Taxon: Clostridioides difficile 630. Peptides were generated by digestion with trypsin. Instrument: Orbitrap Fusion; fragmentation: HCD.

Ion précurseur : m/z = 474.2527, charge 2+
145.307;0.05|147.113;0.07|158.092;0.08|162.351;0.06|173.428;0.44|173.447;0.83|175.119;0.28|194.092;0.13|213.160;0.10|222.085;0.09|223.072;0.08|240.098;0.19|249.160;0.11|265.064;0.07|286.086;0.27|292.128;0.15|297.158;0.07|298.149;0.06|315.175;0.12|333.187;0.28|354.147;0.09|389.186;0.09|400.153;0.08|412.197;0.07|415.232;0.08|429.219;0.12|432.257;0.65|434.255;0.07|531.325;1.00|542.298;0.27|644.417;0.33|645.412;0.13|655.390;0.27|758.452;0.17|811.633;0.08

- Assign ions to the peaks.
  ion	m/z
y1-NH3	158.092
y1	175.119
internal IV	213.160
b2-CH4SO	240.098
b2-H2O	286.086
y3-H2O	315.175
y3	333.187
a3	389.186
b3-NH3	400.153
y4-NH3	415.232
y4	432.257
y5	531.325
y7	758.452

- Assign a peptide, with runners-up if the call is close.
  {"[+42.0106]-M[+15.9949]NIVVGTR": 0.99}

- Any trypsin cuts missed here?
  None present.

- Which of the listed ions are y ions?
  y1, y3, y4, y5 and y7.